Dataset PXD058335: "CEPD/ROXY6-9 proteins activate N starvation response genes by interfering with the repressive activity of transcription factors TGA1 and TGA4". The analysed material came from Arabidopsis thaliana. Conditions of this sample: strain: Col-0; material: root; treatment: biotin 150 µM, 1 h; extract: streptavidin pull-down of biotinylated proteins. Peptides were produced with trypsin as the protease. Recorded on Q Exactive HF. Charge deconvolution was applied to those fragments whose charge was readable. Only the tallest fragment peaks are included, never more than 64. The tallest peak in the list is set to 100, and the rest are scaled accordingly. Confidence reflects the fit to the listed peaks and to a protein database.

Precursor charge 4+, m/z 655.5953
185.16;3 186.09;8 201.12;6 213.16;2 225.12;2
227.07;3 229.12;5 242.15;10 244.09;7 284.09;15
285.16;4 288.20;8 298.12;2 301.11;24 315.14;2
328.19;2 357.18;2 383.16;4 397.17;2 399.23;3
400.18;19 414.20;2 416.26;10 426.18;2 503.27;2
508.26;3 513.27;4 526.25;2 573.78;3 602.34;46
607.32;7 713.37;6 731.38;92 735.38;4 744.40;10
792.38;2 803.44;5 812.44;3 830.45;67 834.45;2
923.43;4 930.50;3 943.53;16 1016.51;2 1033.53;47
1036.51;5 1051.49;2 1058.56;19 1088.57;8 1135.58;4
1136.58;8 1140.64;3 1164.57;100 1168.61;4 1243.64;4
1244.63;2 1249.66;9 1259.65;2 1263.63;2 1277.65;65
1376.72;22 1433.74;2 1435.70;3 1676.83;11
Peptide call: LQVEHPVTEMIVGQDLVEWQIR
Estimated confidence: confident, 99%
Precursor error: -0.2 ppm | Explained intensity: 88% | Backbone bonds with an ion: 15 of 21 | Precursor neutral mass: 2618.352 Da
Peak identities:
IV-CO internal: 185.16
GQ internal: 186.09
VT internal: 201.12
IV internal: 213.16
b2-NH3: 225.12
VE internal: 229.12
b2: 242.15
QD internal: 244.09
VGQ internal: 285.16
y2: 288.20
GQD internal: 301.11
WQ internal: 315.14
DLV internal: 328.19
y3-NH3: 399.23
VGQD internal: 400.18
GQDL internal: 414.20
y3: 416.26
b9-H2O 2+: 508.26
b10-H2O 2+: 573.78
y4: 602.34
b5: 607.32
y5-H2O: 713.37
y5: 731.38
b7: 803.44
y6-H2O: 812.44
y6: 830.45
y7: 943.53
b9-NH3: 1016.51
b9: 1033.53
y8: 1058.56
a10: 1136.58
b10: 1164.57
y9-H2O: 1168.61
y10: 1243.64
y21-H2O 2+: 1244.63
a11: 1249.66
b11-H2O: 1259.65
b11: 1277.65
b12: 1376.72
b13: 1433.74
b15: 1676.83